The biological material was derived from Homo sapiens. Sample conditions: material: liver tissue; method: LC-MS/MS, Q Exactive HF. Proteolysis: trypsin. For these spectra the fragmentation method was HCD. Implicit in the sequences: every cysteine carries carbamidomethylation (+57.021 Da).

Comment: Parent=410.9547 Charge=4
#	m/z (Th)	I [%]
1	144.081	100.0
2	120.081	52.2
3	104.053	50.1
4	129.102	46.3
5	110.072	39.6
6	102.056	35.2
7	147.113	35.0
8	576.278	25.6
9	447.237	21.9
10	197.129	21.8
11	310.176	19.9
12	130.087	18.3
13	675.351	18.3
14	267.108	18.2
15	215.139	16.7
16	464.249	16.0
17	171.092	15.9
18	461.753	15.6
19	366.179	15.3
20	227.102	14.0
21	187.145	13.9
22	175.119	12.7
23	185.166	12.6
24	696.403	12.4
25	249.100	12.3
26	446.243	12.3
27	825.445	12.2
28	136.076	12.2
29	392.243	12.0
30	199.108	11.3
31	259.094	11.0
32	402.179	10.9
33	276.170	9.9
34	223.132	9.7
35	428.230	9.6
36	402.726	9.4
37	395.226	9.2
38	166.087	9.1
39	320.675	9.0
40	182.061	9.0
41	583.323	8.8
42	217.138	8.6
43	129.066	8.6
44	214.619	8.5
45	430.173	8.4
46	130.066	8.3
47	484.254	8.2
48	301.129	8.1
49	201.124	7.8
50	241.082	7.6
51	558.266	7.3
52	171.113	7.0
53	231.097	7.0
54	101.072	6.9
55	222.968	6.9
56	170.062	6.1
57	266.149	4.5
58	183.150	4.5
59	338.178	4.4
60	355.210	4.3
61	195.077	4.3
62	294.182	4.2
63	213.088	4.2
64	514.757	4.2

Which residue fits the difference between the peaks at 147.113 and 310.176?
The separation is 163.063, consistent with tyrosine (Y) at residue mass 163.063.

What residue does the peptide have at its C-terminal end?
That is lysine (K).

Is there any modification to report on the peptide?
The answer is no.

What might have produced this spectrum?
1) KFSTMEELVEHYK	0.99

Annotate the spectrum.
102.056 imm E
104.053 imm M
110.072 imm H
120.081 imm F
129.102 y1-H2O
130.087 y1-NH3
136.076 imm Y
147.113 y1
276.170 b2
310.176 y2
338.178 y5 2+
366.179 int(VEH)
430.173 int(EHY)
446.243 b4-H2O
447.237 y3
464.249 b4
514.757 y8-H2O 2+
558.266 y4-H2O
576.278 y4
675.351 y5

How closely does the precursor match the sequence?
The calculated m/z equals 410.9552; accordingly, the error equals -1.2 ppm.

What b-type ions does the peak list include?
b2 and b4.

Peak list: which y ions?
y1, y2, y3, y4 and y5.

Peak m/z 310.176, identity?
You are looking at y2 at m/z 310.176, which corresponds to the last 2 residues (YK), charge 1+.